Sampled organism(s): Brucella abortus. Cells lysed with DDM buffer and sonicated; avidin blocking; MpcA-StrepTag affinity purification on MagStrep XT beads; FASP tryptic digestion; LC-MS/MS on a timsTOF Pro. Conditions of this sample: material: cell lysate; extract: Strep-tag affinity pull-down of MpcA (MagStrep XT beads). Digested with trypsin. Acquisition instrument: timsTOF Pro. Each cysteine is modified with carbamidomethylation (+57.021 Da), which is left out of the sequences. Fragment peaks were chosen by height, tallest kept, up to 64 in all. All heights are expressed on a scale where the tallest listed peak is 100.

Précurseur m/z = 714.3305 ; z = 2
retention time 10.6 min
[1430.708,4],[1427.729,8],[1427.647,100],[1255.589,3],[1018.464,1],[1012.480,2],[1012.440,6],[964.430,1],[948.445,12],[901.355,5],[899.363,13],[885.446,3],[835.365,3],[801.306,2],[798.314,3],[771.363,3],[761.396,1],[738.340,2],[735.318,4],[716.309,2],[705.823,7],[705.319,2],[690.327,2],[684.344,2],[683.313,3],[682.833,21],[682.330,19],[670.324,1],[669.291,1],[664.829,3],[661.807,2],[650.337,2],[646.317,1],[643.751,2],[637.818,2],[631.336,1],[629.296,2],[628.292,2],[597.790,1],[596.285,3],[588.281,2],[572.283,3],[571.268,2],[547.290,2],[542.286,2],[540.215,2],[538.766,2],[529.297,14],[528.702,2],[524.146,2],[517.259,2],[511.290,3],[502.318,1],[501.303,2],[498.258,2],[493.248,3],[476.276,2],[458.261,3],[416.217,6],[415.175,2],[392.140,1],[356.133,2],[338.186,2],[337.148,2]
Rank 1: ATDKITEEM[+15.9949]M[+15.9949]AR
P(correct): 90%
Also possible: n/a
Modified residues: oxidation on M9 and oxidation on M10
Molecular formula: C56H98N16O23S2
Calculated mass: 1426.6432 Da
Error: +2.3 ppm
Bond coverage: 4 of 11
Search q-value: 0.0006
Residues whose order the peaks leave open: A1-T2, D3-K4, E7-R12
Peak labels: y6+ (798.314), y7+ (899.363), y8+ (1012.440), y10+ (1255.589), y10++ (628.292), b4+ (416.217), b5+ (529.297), y7-CH4SO+ (835.365), y8-CH4SO+ (948.445), y10-CH4SO++ (596.285), b5-H2O+ (511.290), a5+ (501.303), precursor-CH4SO++ (682.330), precursor-H2O++ (705.319), precursor-NH3++ (705.823), precursor+ (1427.647), precursor-CH4SO++ 13C (682.833)